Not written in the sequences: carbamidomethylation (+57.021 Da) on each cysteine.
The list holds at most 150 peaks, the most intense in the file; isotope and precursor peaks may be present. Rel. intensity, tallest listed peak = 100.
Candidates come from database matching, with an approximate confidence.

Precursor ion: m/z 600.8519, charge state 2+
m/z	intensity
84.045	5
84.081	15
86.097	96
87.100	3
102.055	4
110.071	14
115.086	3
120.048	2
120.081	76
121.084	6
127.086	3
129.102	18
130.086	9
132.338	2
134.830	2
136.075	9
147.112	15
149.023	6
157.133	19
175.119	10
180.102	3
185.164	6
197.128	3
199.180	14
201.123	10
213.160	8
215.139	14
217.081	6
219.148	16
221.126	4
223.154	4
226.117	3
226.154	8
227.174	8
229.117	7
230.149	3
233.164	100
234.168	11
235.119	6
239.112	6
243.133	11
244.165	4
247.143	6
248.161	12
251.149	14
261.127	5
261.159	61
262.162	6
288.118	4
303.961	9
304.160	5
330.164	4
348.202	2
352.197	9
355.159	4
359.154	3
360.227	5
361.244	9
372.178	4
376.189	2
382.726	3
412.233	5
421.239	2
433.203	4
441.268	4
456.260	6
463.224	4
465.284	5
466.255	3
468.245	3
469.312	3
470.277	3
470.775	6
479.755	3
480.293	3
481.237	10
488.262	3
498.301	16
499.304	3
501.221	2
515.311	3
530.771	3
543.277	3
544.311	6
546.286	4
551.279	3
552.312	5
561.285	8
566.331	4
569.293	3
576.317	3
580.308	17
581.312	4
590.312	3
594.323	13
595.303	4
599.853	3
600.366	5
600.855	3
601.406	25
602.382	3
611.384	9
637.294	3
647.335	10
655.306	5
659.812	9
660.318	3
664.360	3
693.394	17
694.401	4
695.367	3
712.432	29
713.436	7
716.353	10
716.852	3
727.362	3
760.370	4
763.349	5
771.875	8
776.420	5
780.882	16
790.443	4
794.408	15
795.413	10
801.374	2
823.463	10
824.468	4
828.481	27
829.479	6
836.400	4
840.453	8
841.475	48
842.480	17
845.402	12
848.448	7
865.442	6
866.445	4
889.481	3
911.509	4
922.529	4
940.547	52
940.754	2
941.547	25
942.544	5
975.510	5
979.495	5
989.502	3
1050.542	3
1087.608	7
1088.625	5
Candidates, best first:
#1 LFVETLHITK [firm, 99%]
Modifications: none; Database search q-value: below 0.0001; Source protein: Titin (Ttn, A2ASS6); Location: 2883-2892; Neutral mass: 1199.689 Da; Order not shown by the fragments: none
Annotated peaks: 233.164 a2, 86.097 Imm-L/I, 120.081 Imm-F, 261.159 b2, 940.547 y8, 841.475 y7, 712.432 y6, 941.547 y8 M+1, 129.102 y1-H2O, 842.480 y7 M+1, 219.148 int. FV-CO, 498.301 y4, 84.081 Imm-K-NH3, 147.112 y1, 110.071 Imm-H, 215.139 int. TL, 251.149 int. LH, 248.161 y2, 234.168 a2 M+1, 823.463 y7-H2O, 481.237 int. ETLH, 201.123 int. VE-CO, 352.197 int. TLH, 611.384 y5, 361.244 y3, 130.086 y1-NH3, 840.453 b7, 229.117 int. VE, 713.436 y6 M+1, 1087.608 y9, 121.084 Imm-F M+1, 262.162 b2 M+1, 470.775 y8++, 247.143 int. FV, 544.311 y9++, 942.544 y8 M+2, 465.284 int. TLHI, 360.227 b3, 412.233 y7-H2O++, 84.045 Imm-E-H2O, 223.154 int. LH-CO, 922.529 y8-H2O, 824.468 y7-H2O M+1, 102.055 Imm-E, 330.164 int. VET, 480.293 y4-H2O, 499.304 y4 M+1, 590.312 b5, 197.128 int. TL-H2O, 600.855 precursor++, 230.149 y2-H2O, 87.100 Imm-L/I M+1, 421.239 y7++
Further peaks fit a co-eluting peptide: DPHLNKDLAFTLEER (3+, m/z 599.97): 175.119 y1, 304.160 y2, 433.203 y3, 546.286 y4, 647.335 y5, 865.442 y7

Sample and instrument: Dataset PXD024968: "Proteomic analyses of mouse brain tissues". This sample is of Mus musculus origin. The peptides result from digestion with trypsin. Mass spectrometer: Q Exactive HF. Fragmentation method: HCD.